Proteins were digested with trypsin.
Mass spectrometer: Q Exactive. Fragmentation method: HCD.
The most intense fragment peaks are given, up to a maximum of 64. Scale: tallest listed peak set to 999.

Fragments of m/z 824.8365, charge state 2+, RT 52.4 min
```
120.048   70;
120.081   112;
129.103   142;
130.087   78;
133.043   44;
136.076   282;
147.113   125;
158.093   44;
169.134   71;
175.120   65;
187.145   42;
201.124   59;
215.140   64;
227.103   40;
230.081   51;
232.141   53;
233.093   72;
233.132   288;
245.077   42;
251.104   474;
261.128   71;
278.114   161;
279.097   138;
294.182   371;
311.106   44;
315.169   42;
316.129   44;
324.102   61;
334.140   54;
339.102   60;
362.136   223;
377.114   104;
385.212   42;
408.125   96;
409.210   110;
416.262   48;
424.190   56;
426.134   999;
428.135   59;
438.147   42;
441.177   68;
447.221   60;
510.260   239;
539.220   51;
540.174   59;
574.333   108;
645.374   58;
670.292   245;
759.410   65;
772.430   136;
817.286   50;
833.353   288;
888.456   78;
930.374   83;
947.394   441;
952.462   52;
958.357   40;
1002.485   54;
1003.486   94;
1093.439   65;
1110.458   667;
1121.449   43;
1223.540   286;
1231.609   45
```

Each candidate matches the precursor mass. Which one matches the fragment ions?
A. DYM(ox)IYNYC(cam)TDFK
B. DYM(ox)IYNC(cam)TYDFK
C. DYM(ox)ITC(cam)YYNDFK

(A)
Matched b and y ions by option: 12 for A, 10 for B and 8 for C.

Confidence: very high
What each peak is: 120.081 -> imm F, 129.103 -> y1-H2O+, 130.087 -> y1-NH3+, 133.043 -> imm C(cam), 136.076 -> imm Y, 147.113 -> y1+, 233.132 -> internal-M(ox)I-CO, 251.104 -> a2+, 261.128 -> internal-M(ox)I, 278.114 -> internal-YN, 279.097 -> b2+, 294.182 -> y2+, 311.106 -> internal-YM(ox), 324.102 -> internal-YC(cam), 362.136 -> b3-CH4SO+, 377.114 -> internal-C(cam)TD, 408.125 -> b3-H2O+, 409.210 -> y3+, 424.190 -> internal-YM(ox)I, 426.134 -> b3+, 438.147 -> internal-NYC(cam), 441.177 -> internal-YNY, 510.260 -> y4+, 539.220 -> b4+, 540.174 -> internal-YC(cam)TD, 670.292 -> y5+, 833.353 -> y6+, 930.374 -> y7-NH3+, 947.394 -> y7+, 1093.439 -> y8-NH3+, 1110.458 -> y8+, 1223.540 -> y9+